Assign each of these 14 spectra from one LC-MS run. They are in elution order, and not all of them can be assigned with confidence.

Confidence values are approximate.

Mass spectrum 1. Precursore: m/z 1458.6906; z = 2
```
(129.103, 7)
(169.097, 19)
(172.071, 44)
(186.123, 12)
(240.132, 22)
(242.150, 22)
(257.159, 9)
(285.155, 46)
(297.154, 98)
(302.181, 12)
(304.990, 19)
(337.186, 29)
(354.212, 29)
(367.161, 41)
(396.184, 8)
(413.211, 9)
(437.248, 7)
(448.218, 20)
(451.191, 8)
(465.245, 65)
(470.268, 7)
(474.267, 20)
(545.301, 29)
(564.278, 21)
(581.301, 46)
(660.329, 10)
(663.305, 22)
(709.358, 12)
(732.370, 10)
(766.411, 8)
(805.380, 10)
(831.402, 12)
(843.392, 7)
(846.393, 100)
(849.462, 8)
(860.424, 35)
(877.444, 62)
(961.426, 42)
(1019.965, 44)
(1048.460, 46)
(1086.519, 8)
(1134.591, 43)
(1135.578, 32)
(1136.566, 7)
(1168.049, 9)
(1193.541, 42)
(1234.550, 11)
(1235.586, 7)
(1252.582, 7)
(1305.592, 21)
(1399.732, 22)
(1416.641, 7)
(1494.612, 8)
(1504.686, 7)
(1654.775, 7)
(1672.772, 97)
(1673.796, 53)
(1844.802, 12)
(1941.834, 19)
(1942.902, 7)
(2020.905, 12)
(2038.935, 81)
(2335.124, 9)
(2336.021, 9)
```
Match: GNLQPAPAQPPGDPAAQASVSN[+0.9840]GEDAGGGVGK at M+1 (90%)
Theoretical neutral mass: 2914.3693 Da
Protein match: Ubiquitin domain-containing protein UBFD1 (Ubfd1, Q78JW9)
Matched peaks:
* 129.103 = y1-H2O+
* 169.097 = internal-PA
* 172.071 = b2+
* 186.123 = y2-H2O+
* 240.132 = internal-APA
* 242.150 = internal-LQ
* 257.159 = a3+
* 285.155 = b3+
* 297.154 = internal-QPA
* 337.186 = internal-PAPA
* 367.161 = internal-PPGD
* 396.184 = b4-NH3+
* 413.211 = b4+
* 465.245 = internal-PAPAQ
* 474.267 = y6+
* 545.301 = y7+
* 564.278 = b6-NH3+
* 581.301 = b6+
* 660.329 = y8+
* 732.370 = b8-NH3+
* 846.393 = y10+
* 860.424 = b9-NH3+
* 877.444 = b9+
* 961.426 = y11+
* 1019.965 = y23++
* 1048.460 = y12+
* 1168.049 = y26++
* 1234.550 = y14+
* 1305.592 = y15+
* 1416.641 = y16-NH3+
* 1504.686 = y17+
* 1654.775 = y19-H2O+
* 1672.772 = y19+
* 1844.802 = y21+
* 2020.905 = y23-H2O+
* 2038.935 = y23+

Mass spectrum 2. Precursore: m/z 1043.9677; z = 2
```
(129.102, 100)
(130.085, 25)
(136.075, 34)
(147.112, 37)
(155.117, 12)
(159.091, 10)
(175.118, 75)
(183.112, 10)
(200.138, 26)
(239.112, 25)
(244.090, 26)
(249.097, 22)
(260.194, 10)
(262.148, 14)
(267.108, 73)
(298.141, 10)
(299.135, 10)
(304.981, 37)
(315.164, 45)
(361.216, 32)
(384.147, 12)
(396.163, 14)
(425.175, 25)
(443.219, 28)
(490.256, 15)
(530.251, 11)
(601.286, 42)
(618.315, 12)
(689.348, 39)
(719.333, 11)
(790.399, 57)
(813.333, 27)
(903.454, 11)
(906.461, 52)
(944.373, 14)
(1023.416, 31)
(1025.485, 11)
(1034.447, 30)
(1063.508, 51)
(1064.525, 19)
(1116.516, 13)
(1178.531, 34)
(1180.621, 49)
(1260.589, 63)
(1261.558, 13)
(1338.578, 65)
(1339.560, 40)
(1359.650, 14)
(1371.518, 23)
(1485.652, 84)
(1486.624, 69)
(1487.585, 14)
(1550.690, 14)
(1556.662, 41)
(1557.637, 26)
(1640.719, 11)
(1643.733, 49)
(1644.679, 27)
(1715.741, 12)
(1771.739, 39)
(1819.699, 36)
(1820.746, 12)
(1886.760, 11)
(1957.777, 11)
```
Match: KADGASAFC[+57.0215]DC[+57.0215]LTAQESVR at M+1 (99%)
Theoretical neutral mass: 2084.9255 Da
Protein match: Septin-10 (Septin10, Q8C650)
Matched peaks:
* 175.118 = y1+
* 183.112 = b2-NH3+
* 200.138 = b2+
* 244.090 = internal-ADG
* 298.141 = b3-NH3+
* 315.164 = b3+
* 361.216 = y3+
* 443.219 = b5+
* 490.256 = y4+
* 530.251 = b6+
* 601.286 = b7+
* 618.315 = y5+
* 689.348 = y6+
* 790.399 = y7+
* 813.333 = y14-H2O++
* 1023.416 = b10+
* 1034.447 = precursor-H2O++
* 1063.508 = y9+
* 1178.531 = y10+
* 1338.578 = y11+
* 1485.652 = y12+
* 1556.662 = y13+
* 1643.733 = y14+
* 1771.739 = y16+
* 1886.760 = y17+

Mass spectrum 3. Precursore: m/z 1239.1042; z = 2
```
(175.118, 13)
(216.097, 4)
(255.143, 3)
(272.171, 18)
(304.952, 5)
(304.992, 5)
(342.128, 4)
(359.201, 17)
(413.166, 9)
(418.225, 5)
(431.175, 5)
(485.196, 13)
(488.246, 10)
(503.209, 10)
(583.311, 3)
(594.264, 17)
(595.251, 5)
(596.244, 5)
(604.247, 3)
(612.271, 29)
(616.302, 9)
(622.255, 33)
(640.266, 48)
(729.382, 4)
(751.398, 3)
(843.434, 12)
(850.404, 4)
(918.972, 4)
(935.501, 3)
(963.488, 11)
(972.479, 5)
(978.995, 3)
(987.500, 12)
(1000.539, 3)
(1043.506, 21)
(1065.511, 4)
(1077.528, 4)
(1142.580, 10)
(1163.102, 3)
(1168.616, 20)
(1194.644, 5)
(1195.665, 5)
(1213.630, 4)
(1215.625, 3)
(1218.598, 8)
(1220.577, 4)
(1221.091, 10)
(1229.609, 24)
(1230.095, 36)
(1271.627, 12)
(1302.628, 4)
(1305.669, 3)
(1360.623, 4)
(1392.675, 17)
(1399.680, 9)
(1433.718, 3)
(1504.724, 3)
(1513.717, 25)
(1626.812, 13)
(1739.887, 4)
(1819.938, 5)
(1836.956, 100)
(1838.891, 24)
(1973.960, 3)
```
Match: EASNTHPLLNQEVAENIQESPR at M+1 (99%)
Theoretical neutral mass: 2475.1990 Da
Protein match: Sperm-associated antigen 17 (Spag17, Q5S003)
Matched peaks:
* 175.118 = y1+
* 216.097 = internal-NT
* 255.143 = y2-NH3+
* 272.171 = y2+
* 359.201 = y3+
* 485.196 = b5-H2O+
* 488.246 = y4+
* 503.209 = b5+
* 612.271 = a6+
* 616.302 = y5+
* 622.255 = b6-H2O+
* 640.266 = b6+
* 729.382 = y6+
* 843.434 = y7+
* 850.404 = b8+
* 918.972 = y16++
* 963.488 = b9+
* 972.479 = y8+
* 978.995 = y17-NH3++
* 987.500 = y17++
* 1043.506 = y9+
* 1077.528 = b10+
* 1142.580 = y10+
* 1229.609 = precursor-H2O++
* 1230.095 = precursor-NH3++
* 1271.627 = y11+
* 1399.680 = y12+
* 1433.718 = b13+
* 1504.724 = b14+
* 1513.717 = y13+
* 1626.812 = y14+
* 1739.887 = y15+
* 1819.938 = y16-NH3+
* 1836.956 = y16+

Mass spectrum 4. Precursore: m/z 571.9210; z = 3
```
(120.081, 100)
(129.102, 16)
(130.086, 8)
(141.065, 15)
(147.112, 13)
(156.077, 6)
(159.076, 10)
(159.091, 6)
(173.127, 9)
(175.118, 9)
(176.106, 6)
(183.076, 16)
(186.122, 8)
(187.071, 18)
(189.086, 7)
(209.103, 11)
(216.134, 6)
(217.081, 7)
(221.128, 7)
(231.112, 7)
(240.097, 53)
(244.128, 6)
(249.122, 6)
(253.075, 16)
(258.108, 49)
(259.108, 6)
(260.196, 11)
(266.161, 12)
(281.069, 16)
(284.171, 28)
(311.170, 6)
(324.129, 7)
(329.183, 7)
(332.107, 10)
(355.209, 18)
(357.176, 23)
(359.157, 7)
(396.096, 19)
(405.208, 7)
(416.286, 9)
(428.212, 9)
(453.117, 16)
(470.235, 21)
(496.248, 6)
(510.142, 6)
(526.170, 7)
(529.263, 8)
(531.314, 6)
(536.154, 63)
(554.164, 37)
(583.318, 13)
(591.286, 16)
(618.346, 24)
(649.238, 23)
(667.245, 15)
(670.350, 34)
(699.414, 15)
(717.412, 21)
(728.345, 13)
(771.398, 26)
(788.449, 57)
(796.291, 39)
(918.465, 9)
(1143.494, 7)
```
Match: C[+39.9949]HDGTLEFTSIDAHK (75%); or something else (25%)
Matched peaks:
* 120.081 = F immonium
* 129.102 = y1-H2O+
* 130.086 = y1-NH3+
* 141.065 = internal-GT-H2O
* 147.112 = y1+
* 159.076 = internal-GT
* 187.071 = internal-DA
* 189.086 = internal-TS
* 209.103 = internal-AH
* 221.128 = internal-FT-CO
* 231.112 = internal-FT-H2O
* 249.122 = internal-FT
* 253.075 = a2+
* 266.161 = y2-H2O+
* 281.069 = b2+
* 284.171 = y2+
* 324.129 = internal-DAH
* 355.209 = y3+
* 396.096 = b3+
* 453.117 = b4+
* 470.235 = y4+
* 526.170 = a5+
* 536.154 = b5-H2O+
* 554.164 = b5+
* 583.318 = y5+
* 649.238 = b6-H2O+
* 667.245 = b6+
* 670.350 = y6+
* 771.398 = y7+
* 796.291 = b7+
* 918.465 = y8+

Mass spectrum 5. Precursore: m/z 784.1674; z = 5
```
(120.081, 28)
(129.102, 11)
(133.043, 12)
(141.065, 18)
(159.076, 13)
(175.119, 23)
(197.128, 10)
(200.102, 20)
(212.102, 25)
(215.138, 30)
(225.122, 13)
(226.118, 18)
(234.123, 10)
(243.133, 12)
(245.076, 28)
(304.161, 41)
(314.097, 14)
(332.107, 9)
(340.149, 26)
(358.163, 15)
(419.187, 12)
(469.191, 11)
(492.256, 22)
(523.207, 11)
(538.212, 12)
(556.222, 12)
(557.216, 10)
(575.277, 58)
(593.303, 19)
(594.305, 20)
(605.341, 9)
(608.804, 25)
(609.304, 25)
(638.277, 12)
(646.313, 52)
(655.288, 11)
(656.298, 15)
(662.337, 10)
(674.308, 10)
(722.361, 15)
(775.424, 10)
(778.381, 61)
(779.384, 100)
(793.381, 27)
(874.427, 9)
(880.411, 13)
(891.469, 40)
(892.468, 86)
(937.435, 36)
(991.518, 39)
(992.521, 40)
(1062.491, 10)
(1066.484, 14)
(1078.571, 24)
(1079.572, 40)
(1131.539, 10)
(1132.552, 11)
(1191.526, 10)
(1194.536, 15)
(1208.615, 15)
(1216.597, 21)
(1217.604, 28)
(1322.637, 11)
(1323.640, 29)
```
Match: GTAQESQEAASHISPELNVSHPVHDVGAEGSFAGVDER at M+2 (85%); or something else (15%)
Theoretical neutral mass: 3913.8103 Da
Matched peaks:
* 120.081 = F immonium
* 141.065 = b2-H2O+
* 159.076 = b2+
* 175.119 = y1+
* 212.102 = b3-H2O+
* 304.161 = y2+
* 419.187 = y3+
* 557.216 = b6-NH3+
* 575.277 = y5+
* 646.313 = y6+
* 793.381 = y7+
* 880.411 = y8+
* 937.435 = y9+
* 1066.484 = y10+
* 1194.536 = y12+

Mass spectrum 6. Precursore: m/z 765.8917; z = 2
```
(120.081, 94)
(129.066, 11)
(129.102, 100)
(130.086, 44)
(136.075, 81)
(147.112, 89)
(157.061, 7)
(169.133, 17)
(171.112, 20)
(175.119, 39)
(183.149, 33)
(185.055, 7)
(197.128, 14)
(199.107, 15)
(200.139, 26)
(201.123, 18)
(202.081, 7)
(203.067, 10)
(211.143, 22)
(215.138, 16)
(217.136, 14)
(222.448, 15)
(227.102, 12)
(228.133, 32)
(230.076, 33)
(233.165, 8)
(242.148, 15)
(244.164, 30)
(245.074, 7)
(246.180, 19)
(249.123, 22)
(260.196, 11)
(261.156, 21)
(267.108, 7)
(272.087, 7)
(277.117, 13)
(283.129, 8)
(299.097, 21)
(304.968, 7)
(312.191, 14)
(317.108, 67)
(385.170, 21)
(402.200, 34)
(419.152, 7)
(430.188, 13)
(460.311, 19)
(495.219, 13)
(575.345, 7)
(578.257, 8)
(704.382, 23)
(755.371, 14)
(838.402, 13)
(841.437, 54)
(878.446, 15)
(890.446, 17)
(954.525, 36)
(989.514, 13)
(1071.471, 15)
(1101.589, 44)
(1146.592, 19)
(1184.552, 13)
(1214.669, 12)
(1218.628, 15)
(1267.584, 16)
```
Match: SNN[+0.9840]IFLHEDLTVK (70%); or SN[+0.9840]NIFLHEDLTVK (30%)
The doubt is over which residue is modified.
Protein match: Serine/threonine-protein kinase B-raf (Braf, P28028)
Matched peaks for the first candidate:
* 120.081 = F immonium
* 129.102 = y1-H2O+
* 130.086 = y1-NH3+
* 147.112 = y1+
* 185.055 = b2-NH3+
* 197.128 = internal-LT-H2O
* 201.123 = internal-TV
* 202.081 = b2+
* 215.138 = internal-LT
* 230.076 = internal-NN[+0.9840]
* 245.074 = internal-ED
* 246.180 = y2+
* 267.108 = internal-HE
* 299.097 = b3-H2O+
* 317.108 = b3+
* 402.200 = a4+
* 430.188 = b4+
* 460.311 = y4+
* 495.219 = internal-LHED
* 704.382 = y6+
* 841.437 = y7+
* 954.525 = y8+
* 1071.471 = b9+
* 1101.589 = y9+
* 1184.552 = b10+
* 1214.669 = y10+
* 1267.584 = b11-H2O+

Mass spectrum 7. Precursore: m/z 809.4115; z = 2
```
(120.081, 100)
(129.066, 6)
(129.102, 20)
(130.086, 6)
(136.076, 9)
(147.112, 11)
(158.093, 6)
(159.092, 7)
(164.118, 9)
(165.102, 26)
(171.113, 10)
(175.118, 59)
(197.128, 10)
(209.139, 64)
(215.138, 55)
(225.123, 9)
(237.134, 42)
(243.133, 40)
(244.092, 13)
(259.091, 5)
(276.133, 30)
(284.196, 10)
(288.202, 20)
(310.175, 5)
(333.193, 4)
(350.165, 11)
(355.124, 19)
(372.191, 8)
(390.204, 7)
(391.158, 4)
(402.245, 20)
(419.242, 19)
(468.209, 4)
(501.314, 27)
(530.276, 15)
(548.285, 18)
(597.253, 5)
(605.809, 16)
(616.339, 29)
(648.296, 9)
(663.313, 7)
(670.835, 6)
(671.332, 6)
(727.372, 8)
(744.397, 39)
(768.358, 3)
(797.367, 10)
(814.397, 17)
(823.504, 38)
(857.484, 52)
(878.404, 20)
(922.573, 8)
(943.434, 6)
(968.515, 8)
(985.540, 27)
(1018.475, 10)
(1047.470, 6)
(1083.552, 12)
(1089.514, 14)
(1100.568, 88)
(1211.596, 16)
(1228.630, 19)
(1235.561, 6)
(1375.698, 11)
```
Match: ELFQN[+0.9840]QLQDVNLR (99%)
Theoretical neutral mass: 1616.8158 Da
Protein match: Dipeptidase 3 (Dpep3, Q9DA79)
Matched peaks:
* 120.081 = F immonium
* 158.093 = y1-NH3+
* 175.118 = y1+
* 215.138 = a2+
* 225.123 = b2-H2O+
* 243.133 = b2+
* 244.092 = internal-QN[+0.9840]
* 276.133 = internal-FQ
* 288.202 = y2+
* 372.191 = b3-H2O+
* 390.204 = b3+
* 391.158 = internal-FQN[+0.9840]
* 402.245 = y3+
* 501.314 = y4+
* 605.809 = y10-H2O++
* 616.339 = y5+
* 727.372 = y6-NH3+
* 744.397 = y6+
* 857.484 = y7+
* 968.515 = y8-NH3+
* 985.540 = y8+
* 1100.568 = y9+
* 1211.596 = y10-NH3+
* 1228.630 = y10+
* 1375.698 = y11+

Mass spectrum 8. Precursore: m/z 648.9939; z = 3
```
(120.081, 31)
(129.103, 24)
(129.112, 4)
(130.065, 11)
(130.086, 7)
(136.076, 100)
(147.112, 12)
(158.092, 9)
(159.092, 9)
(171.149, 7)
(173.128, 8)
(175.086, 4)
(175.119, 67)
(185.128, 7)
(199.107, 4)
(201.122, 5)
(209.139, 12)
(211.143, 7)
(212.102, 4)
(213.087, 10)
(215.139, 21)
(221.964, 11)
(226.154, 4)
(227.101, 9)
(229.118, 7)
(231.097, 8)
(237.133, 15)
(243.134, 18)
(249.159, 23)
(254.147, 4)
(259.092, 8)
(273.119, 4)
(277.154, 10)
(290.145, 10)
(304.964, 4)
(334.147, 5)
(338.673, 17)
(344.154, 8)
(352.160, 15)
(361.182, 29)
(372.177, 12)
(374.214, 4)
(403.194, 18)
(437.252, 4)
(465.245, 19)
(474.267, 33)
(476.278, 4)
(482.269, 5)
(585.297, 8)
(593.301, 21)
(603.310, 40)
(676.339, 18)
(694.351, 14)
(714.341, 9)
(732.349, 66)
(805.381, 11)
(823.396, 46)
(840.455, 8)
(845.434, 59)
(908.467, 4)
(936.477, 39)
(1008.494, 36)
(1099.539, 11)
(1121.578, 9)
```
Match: HVDIQTELYLEEIADR at M+1 (99%)
Theoretical neutral mass: 1942.9636 Da
Matched peaks:
* 129.112 = R immonium
* 136.076 = Y immonium
* 158.092 = y1-NH3+
* 175.119 = y1+
* 185.128 = internal-IA
* 201.122 = internal-DI-CO
* 209.139 = a2+
* 213.087 = internal-TE-H2O
* 215.139 = internal-EL-CO
* 229.118 = internal-DI
* 231.097 = internal-TE
* 237.133 = b2+
* 243.134 = internal-EL
* 249.159 = internal-LY-CO
* 259.092 = internal-EE
* 273.119 = y2-NH3+
* 277.154 = internal-LY
* 290.145 = y2+
* 334.147 = b3-H2O+
* 338.673 = b6-H2O++
* 344.154 = y3-NH3+
* 352.160 = b3+
* 361.182 = y3+
* 372.177 = internal-LEE
* 403.194 = b7-H2O++
* 437.252 = a4+
* 465.245 = b4+
* 474.267 = y4+
* 585.297 = y5-H2O+
* 593.301 = b5+
* 603.310 = y5+
* 676.339 = y11++
* 694.351 = b6+
* 714.341 = y6-H2O+
* 732.349 = y6+
* 805.381 = b7-H2O+
* 823.396 = b7+
* 845.434 = y7+
* 936.477 = b8+
* 1008.494 = y8+
* 1099.539 = b9+
* 1121.578 = y9+

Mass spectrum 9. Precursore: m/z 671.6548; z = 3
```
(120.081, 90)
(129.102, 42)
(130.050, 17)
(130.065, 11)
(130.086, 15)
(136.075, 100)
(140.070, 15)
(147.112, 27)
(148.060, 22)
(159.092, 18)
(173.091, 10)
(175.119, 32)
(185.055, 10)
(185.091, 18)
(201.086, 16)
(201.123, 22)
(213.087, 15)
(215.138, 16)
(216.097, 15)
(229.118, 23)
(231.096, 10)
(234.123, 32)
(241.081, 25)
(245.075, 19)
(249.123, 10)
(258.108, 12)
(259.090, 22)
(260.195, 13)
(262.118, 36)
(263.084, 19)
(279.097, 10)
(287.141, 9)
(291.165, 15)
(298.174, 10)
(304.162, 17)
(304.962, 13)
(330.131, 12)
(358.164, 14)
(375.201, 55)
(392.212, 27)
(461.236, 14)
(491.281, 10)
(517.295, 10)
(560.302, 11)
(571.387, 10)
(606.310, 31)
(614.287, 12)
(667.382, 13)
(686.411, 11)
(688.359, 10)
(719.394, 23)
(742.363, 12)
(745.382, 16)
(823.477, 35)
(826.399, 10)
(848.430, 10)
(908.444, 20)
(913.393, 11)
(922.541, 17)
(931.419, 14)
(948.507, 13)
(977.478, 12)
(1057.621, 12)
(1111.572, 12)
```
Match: SPLYVQSMEEELDVTGSK at M+1 (99%)
Theoretical neutral mass: 2010.9456 Da
Protein match: Ras-associating and dilute domain-containing protein (Radil, Q69Z89)
Matched peaks:
* 129.102 = y1-H2O+
* 130.086 = y1-NH3+
* 136.075 = Y immonium
* 147.112 = y1+
* 185.091 = b2+
* 291.165 = y3+
* 298.174 = b3+
* 392.212 = y4+
* 461.236 = b4+
* 491.281 = y5+
* 560.302 = b5+
* 606.310 = y6+
* 688.359 = b6+
* 719.394 = y7+
* 848.430 = y8+
* 977.478 = y9+

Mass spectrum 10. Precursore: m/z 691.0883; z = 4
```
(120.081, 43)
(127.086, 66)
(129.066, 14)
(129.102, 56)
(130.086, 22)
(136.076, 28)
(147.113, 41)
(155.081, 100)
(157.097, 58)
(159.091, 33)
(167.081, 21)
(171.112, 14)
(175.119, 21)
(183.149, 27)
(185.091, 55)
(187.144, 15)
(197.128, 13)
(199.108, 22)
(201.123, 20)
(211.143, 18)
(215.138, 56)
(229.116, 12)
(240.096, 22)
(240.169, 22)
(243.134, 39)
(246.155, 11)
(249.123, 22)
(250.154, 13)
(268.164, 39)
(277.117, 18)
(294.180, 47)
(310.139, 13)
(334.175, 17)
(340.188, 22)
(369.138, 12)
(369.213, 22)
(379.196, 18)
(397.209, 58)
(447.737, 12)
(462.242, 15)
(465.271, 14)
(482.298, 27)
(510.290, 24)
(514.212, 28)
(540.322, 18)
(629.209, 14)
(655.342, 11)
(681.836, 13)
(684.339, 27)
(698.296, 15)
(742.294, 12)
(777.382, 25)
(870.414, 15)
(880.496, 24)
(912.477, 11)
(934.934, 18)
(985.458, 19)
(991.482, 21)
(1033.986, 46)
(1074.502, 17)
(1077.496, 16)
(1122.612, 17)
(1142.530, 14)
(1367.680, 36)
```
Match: GPLEIPSPTEADWPKDDEKDFVFK at M+1 (99%)
Theoretical neutral mass: 2759.3330 Da
Protein match: WD repeat-containing protein 93 (Wdr93, Q402B2)
Matched peaks:
* 120.081 = F immonium
* 127.086 = a2+
* 129.102 = y1-H2O+
* 130.086 = y1-NH3+
* 147.113 = y1+
* 155.081 = b2+
* 157.097 = internal-PS-CO
* 159.091 = W immonium
* 167.081 = internal-PS-H2O
* 171.112 = internal-PT-CO
* 183.149 = internal-PL-CO
* 185.091 = internal-PS
* 197.128 = y3++
* 199.108 = internal-PT
* 211.143 = internal-PL
* 215.138 = internal-LE-CO
* 240.169 = a3+
* 243.134 = internal-LE
* 250.154 = b3-H2O+
* 268.164 = b3+
* 294.180 = y2+
* 340.188 = internal-PLE
* 369.213 = a4+
* 379.196 = b4-H2O+
* 397.209 = b4+
* 447.737 = y7-H2O++
* 482.298 = a5+
* 510.290 = b5+
* 514.212 = internal-PTEAD
* 655.342 = y5+
* 684.339 = y11++
* 777.382 = y12++
* 870.414 = y14++
* 912.477 = y7+
* 934.934 = y15++
* 985.458 = y16++
* 1033.986 = y17++
* 1077.496 = y18++
* 1142.530 = y9+
* 1367.680 = y11+

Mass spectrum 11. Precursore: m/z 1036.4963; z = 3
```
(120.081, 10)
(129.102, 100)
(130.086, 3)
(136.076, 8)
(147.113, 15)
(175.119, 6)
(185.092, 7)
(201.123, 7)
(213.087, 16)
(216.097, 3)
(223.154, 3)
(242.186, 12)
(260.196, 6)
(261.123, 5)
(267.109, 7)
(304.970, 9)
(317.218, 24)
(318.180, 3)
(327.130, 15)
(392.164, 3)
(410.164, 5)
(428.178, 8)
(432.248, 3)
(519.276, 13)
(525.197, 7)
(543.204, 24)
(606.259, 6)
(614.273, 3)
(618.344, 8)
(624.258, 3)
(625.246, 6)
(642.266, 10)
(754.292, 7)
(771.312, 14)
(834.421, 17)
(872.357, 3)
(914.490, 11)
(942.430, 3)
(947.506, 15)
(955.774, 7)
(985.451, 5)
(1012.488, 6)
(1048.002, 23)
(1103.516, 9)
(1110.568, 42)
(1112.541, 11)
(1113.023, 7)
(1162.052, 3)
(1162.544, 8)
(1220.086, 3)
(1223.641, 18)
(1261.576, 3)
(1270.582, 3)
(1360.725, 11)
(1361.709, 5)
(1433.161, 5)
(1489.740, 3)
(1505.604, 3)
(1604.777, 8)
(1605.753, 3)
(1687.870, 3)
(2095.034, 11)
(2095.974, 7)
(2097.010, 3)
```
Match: LKPDNTDVEPYMVDEHIYLSEVSN[+0.9840]GLK at M+1 (75%); or something else (25%)
Matched peaks:
* 129.102 = y1-H2O+
* 130.086 = y1-NH3+
* 136.076 = Y immonium
* 147.113 = y1+
* 185.092 = internal-PD-CO
* 201.123 = internal-LS
* 213.087 = internal-PD
* 216.097 = internal-NT
* 242.186 = b2+
* 260.196 = y2+
* 261.123 = internal-PY
* 267.109 = internal-EH
* 317.218 = y3+
* 327.130 = internal-PDN
* 392.164 = internal-PYM
* 428.178 = internal-PDNT
* 432.248 = y4+
* 519.276 = y5+
* 543.204 = internal-PDNTD
* 606.259 = internal-PYMVD
* 618.344 = y6+
* 834.421 = y8+
* 942.430 = b16++
* 947.506 = y9+
* 955.774 = y25+++
* 1012.488 = b9+
* 1048.002 = y18++
* 1103.516 = y19-H2O++
* 1110.568 = y10+
* 1112.541 = y19++
* 1162.052 = y20++
* 1162.544 = y20++ isotope
* 1223.641 = y11+
* 1261.576 = y22-NH3++
* 1360.725 = y12+
* 1433.161 = y25++
* 1489.740 = y13+
* 1604.777 = y14+
* 2095.034 = y18+

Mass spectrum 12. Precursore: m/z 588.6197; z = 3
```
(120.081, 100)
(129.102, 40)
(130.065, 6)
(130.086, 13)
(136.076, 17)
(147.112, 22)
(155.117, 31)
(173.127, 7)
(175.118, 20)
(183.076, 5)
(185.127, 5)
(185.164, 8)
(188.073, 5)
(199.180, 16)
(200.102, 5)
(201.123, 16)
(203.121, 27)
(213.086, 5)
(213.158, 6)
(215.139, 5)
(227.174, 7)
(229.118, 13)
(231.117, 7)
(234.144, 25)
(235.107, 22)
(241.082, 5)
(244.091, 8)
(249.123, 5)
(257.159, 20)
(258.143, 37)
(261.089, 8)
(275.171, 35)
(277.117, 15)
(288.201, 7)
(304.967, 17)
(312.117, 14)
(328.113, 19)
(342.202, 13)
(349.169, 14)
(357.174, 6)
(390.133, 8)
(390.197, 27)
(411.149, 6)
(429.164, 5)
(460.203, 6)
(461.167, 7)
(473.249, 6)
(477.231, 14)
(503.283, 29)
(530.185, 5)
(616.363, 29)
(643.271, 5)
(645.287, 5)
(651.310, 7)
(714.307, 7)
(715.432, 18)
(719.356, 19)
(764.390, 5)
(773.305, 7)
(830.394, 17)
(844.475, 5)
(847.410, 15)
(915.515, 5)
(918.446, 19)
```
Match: MEEALASLAQELQDSK at M+1 (99%)
Theoretical neutral mass: 1761.8455 Da
Protein match: FYVE and coiled-coil domain-containing protein 1 (Fyco1, Q8VDC1)
Matched peaks:
* 129.102 = y1-H2O+
* 130.086 = y1-NH3+
* 147.112 = y1+
* 234.144 = y2+
* 261.089 = b2+
* 349.169 = y3+
* 357.174 = internal-LQD
* 390.133 = b3+
* 460.203 = y4-NH3+
* 461.167 = b4+
* 477.231 = y4+
* 645.287 = b6+
* 714.307 = b7-H2O+
* 719.356 = y6+
* 847.410 = y7+
* 918.446 = y8+

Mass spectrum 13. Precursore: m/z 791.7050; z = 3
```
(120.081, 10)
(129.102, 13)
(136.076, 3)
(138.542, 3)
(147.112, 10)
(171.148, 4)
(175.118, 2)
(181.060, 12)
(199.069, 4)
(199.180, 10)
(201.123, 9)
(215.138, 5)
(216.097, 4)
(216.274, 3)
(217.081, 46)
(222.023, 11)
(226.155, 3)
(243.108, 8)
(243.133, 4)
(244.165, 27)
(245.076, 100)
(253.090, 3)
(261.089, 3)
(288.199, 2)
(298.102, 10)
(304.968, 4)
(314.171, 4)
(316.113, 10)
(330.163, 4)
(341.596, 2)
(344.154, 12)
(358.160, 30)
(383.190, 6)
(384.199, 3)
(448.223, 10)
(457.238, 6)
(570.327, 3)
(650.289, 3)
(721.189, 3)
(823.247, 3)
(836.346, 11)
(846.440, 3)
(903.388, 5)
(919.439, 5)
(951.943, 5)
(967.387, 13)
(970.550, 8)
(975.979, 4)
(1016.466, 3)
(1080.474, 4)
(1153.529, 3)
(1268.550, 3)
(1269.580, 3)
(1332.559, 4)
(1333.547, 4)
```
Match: DELLTNQLIDHLMGESDGM[+15.9949]PK at M+1 (85%); or DELLTN[+0.9840]QLIDHLMGESDGM[+15.9949]PK (10%)
Either deamidation, or the instrument picked a heavier isotope.
Theoretical neutral mass: 2371.1036 Da
Protein match: WD repeat-containing protein 19 (Wdr19, Q3UGF1)
Matched peaks for the first candidate:
* 129.102 = y1-H2O+
* 147.112 = y1+
* 215.138 = internal-LT
* 216.097 = y4-NH3++
* 217.081 = a2+
* 226.155 = y2-H2O+
* 243.108 = internal-NQ
* 243.133 = internal-EL
* 244.165 = y2+
* 245.076 = b2+
* 330.163 = a3+
* 358.160 = b3+
* 448.223 = y4+
* 457.238 = internal-LTNQ
* 650.289 = y6+
* 836.346 = y8+
* 903.388 = y9-CH4SO+
* 967.387 = y9+
* 1016.466 = y10-CH4SO+
* 1080.474 = y10+
* 1153.529 = y11-CH4SO+
* 1268.550 = y12-CH4SO+
* 1332.559 = y12+

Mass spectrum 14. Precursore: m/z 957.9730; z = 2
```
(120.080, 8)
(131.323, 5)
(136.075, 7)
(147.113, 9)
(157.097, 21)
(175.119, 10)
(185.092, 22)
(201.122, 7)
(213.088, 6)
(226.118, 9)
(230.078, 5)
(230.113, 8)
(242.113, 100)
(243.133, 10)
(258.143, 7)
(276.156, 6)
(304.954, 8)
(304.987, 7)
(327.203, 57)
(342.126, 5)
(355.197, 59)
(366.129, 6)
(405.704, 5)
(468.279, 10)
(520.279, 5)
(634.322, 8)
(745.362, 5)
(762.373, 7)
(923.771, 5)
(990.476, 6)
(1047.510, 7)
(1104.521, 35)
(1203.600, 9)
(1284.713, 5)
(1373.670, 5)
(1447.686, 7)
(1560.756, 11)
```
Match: [+26.0157]-SAGIIEDVGGEVQNMLEK (90%)
Theoretical neutral mass: 1913.9404 Da
Protein match: Synaptonemal complex protein 3 (Sycp3, P70281)
Matched peaks:
* 147.113 = y1+
* 157.097 = a2+
* 185.092 = b2+
* 242.113 = b3+
* 243.133 = internal-IE
* 258.143 = y2-H2O+
* 276.156 = y2+
* 327.203 = a4+
* 355.197 = b4+
* 468.279 = b5+
* 520.279 = y4+
* 634.322 = y5+
* 745.362 = y6-NH3+
* 762.373 = y6+
* 1047.510 = y9+
* 1104.521 = y10+
* 1203.600 = y11+
* 1447.686 = y13+
* 1560.756 = y14+

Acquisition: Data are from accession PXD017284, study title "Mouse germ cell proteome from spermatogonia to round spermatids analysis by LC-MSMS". Taxon: Mus musculus. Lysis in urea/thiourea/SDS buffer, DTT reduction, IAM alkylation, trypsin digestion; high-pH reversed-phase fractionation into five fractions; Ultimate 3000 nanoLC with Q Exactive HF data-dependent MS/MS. Recorded for this sample: material: male germ cells; time: round spermatids; fraction: fraction 1. The peptides come from proteins digested with trypsin. Precursors were fragmented using HCD; instrument: Q Exactive HF.